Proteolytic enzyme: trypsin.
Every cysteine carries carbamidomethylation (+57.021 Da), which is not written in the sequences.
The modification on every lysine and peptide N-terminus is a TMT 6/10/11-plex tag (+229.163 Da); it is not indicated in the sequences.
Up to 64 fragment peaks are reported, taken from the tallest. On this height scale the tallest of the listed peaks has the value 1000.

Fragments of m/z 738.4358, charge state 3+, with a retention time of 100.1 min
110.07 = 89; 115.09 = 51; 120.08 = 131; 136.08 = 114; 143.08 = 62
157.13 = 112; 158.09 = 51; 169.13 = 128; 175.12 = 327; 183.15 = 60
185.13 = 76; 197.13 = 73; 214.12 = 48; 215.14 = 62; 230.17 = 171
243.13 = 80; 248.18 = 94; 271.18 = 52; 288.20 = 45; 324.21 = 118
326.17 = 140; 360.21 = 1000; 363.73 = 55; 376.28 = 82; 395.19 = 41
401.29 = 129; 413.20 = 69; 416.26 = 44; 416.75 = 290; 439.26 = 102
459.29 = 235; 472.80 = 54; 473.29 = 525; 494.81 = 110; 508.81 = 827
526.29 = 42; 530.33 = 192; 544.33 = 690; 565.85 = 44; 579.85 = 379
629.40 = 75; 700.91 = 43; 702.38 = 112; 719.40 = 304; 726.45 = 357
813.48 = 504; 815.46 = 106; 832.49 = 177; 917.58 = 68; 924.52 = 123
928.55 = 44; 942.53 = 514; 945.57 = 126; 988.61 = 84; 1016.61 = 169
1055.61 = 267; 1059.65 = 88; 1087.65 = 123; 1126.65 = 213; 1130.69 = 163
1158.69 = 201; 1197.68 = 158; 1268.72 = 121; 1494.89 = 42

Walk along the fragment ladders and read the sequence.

The 3+ precursor ion, m/z 738.4358, has neutral mass 2212.286 Da.

The y series is read from the C-terminus and starts from water plus a proton (19.018):
y1 175.12: +156.10 = R
y2 288.20: +113.08 = L/I
y3 401.29: +113.09 = L/I
y4 530.33: +129.04 = E
y5 629.40: +99.07 = V
y6 726.45: +97.05 = P
y7 813.48: +87.03 = S
y8 942.53: +129.05 = E
y9 1055.61: +113.08 = L/I
y10 1126.65: +71.04 = A
y11 1197.68: +71.03 = A
y12 1268.72: +71.04 = A
y14 1494.89: +226.17 = a gap consistent with L/I + L/I
What remains between the final y ion and the whole peptide (MH+)? 718.40 = a gap (residues unknown)

b ladder, read from the N-terminal end, beginning with a proton (1.007):
b? 719.40: +718.39 = a gap (residues unknown)
b? 832.49: +113.09 = L/I
b? 945.57: +113.08 = L/I
b? 1016.61: +71.04 = A
b? 1087.65: +71.04 = A
b? 1158.69: +71.04 = A

These singly charged ions give only part of the sequence: [718.39]LLAAALESPVELLR. Leu and Ile weigh the same, so both are written L.

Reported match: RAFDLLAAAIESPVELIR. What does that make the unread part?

718.39 = (tmt)-RAFD (calculated 718.397)
Whole peptide: calculated 2212.278 Da, measured 2212.286.

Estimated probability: 99%
Interpreted peaks: {"y1": 175.12, "y2": 288.20, "y3": 401.29, "y4": 530.33, "y5": 629.40, "y6": 726.45, "y6²⁺": 363.73, "y7": 813.48, "y8": 942.53, "y9": 1055.61, "y10": 1126.65, "y11": 1197.68, "y12": 1268.72, "y14": 1494.89, "b4": 719.40, "b4²⁺": 360.21, "b5": 832.49, "b5²⁺": 416.75, "b6": 945.57, "b6²⁺": 473.29, "b7": 1016.61, "b7²⁺": 508.81, "b8": 1087.65, "b8²⁺": 544.33, "b9": 1158.69, "b9²⁺": 579.85, "b11²⁺": 700.91, "y1-NH3": 158.09, "y2-NH3": 271.18, "y8-H2O": 924.52, "b4-NH3": 702.38, "b5-NH3": 815.46, "b6-NH3": 928.55, "a6": 917.58, "a7": 988.61, "a8": 1059.65, "a9": 1130.69, "AA-CO internal": 115.09, "AA internal": 143.08, "LA-CO internal": 157.13, "PV-CO internal": 169.13, "LA internal": 185.13, "PV internal": 197.13, "AAA internal": 214.12, "IE-CO internal": 215.14, "IE internal": 243.13, "PVE internal": 326.17, "ESPV internal": 413.20, "PVEL internal": 439.26, "immonium F": 120.08, "whole tag": 230.17}